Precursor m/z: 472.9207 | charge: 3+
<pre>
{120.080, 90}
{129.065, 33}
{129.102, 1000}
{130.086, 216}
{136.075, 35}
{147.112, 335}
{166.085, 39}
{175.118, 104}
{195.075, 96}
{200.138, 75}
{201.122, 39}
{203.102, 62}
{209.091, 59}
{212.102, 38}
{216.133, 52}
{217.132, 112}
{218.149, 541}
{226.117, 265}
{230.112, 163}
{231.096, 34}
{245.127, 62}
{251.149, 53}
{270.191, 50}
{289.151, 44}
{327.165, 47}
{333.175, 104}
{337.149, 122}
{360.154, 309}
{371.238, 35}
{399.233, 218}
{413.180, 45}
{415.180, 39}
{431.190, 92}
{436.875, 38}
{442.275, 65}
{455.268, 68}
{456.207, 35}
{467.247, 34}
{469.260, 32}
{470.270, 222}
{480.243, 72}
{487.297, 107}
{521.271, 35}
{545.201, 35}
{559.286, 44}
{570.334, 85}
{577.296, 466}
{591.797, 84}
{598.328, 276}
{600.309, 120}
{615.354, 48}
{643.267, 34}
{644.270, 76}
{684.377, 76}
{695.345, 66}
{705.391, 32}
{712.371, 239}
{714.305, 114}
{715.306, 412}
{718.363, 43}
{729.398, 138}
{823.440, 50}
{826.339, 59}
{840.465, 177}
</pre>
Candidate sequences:
  RIEAQNKPFDAK	near certain, 99%
PTMs: none
Monoisotopic mass: 1415.7521 Da
Error: -8.3 ppm
Intensity explained: 68%
Bonds covered: 10 of 11
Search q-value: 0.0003
Observed mass: 1415.740 Da
Cleavage: one end was not made by the enzyme
Assignments: {"y1": 147.11, "y2": 218.15, "y3": 333.18, "y4": 480.24, "y5": 577.30, "y5^2": 289.15, "y6": 705.39, "b2": 270.19, "b3": 399.23, "b4": 470.27, "b5": 598.33, "b6": 712.37, "b7": 840.47, "b8^2": 469.26, "b10^2": 600.31, "y1-H2O": 129.10, "y1-NH3": 130.09, "y2-H2O": 200.14, "y2-NH3": 201.12, "y5-H2O": 559.29, "b6-NH3": 695.35, "b7-NH3": 823.44, "b10-NH3^2": 591.80, "a3": 371.24, "a4": 442.28, "a5": 570.33, "a6": 684.38, "parent-NH3^3": 467.25, "internal PF-CO": 217.13, "internal PF": 245.13, "internal PFD": 360.15, "internal PFDA": 431.19, "imm F": 120.08}

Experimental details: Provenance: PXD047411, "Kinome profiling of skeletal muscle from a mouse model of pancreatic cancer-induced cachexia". Biological source: Mus musculus. The sample: strain: C57BL/6J; material: quadriceps muscle; extract: multiplexed kinase inhibitor bead enrichment. The protein sample was treated with trypsin for digestion. The spectra come from Q Exactive HF, and fragmentation was by HCD.